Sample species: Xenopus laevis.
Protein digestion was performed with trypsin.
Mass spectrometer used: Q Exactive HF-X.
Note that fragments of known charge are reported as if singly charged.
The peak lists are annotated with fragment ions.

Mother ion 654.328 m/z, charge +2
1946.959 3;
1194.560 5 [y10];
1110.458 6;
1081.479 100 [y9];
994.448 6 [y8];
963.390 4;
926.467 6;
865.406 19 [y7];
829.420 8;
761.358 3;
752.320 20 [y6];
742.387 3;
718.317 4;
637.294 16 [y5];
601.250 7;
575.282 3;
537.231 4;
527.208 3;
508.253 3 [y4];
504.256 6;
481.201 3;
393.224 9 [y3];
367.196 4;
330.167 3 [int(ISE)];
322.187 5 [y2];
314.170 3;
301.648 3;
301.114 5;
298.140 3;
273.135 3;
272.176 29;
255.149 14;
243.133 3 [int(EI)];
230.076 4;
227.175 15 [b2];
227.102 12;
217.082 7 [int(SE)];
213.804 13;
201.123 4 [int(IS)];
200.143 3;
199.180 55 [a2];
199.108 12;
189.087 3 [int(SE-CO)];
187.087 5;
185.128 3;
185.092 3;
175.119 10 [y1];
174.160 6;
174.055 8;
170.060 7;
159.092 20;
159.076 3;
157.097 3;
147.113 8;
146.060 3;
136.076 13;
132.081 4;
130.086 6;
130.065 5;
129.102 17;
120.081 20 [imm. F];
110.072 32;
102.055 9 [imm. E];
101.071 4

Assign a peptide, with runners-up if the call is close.
IISEIDEDAFR 0.99

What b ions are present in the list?
b2.